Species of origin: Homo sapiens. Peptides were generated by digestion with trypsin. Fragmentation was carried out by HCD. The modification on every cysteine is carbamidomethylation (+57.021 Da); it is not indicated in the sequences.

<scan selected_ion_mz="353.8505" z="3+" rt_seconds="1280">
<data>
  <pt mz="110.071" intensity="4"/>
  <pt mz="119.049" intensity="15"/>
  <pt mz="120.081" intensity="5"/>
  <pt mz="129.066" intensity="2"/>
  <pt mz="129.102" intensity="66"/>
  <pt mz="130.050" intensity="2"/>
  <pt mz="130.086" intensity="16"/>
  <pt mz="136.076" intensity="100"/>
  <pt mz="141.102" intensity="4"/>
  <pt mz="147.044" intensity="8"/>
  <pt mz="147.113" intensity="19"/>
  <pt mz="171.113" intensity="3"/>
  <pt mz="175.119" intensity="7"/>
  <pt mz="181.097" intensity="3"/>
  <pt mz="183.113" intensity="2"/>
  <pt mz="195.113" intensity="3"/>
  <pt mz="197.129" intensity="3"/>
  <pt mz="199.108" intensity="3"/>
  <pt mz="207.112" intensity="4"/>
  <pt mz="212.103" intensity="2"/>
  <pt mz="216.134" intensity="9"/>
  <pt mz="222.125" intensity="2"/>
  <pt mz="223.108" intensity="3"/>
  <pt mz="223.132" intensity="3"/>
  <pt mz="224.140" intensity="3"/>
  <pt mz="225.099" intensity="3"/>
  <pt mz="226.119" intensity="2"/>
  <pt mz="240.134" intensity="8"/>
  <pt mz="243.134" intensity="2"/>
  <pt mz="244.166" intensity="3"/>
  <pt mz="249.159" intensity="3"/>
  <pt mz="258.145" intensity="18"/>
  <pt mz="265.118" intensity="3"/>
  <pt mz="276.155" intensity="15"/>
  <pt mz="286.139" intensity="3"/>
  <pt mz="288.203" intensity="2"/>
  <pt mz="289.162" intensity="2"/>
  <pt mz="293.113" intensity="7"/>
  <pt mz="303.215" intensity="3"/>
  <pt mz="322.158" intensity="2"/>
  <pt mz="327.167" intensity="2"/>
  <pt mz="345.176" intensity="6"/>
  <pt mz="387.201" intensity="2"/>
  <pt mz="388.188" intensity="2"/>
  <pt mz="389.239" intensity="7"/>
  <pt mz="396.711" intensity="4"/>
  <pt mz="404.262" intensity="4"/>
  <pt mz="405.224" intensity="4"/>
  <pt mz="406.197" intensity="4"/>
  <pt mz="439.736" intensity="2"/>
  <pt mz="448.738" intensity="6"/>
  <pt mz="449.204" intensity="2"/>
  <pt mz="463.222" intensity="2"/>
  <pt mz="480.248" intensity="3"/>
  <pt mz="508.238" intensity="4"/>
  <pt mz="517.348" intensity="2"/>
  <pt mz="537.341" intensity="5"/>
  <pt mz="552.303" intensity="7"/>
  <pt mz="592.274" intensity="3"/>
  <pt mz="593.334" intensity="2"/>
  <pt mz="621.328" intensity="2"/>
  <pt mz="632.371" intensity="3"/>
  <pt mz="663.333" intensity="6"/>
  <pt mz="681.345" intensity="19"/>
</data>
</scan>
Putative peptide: YSKEYIEK (prob. 99%)
Modified residues: none
Explained intensity: 72%
Cleavages seen: 7 of 7
Taxon: Homo sapiens
Precursor neutral mass: 1058.530 Da
Peak annotations: 129.102 [y1-H2O]; 130.086 [y1-NH3]; 136.076 [Y immonium]; 147.113 [y1]; 181.097 [b3-H2O^2+]; 216.134 [SK internal]; 223.108 [a2]; 243.134 [IE internal]; 258.145 [y2-H2O]; 265.118 [EY-CO internal]; 276.155 [y2]; 293.113 [EY internal]; 327.167 [SKE-H2O internal]; 345.176 [SKE internal]; 388.188 [EYI-H2O internal]; 389.239 [y3]; 396.711 [y6-NH3^2+]; 405.224 [y6^2+]; 406.197 [EYI internal]; 439.736 [y7-H2O^2+]; 448.738 [y7^2+]; 480.248 [a4]; 508.238 [b4]; 552.303 [y4]; 663.333 [y5-H2O]; 681.345 [y5]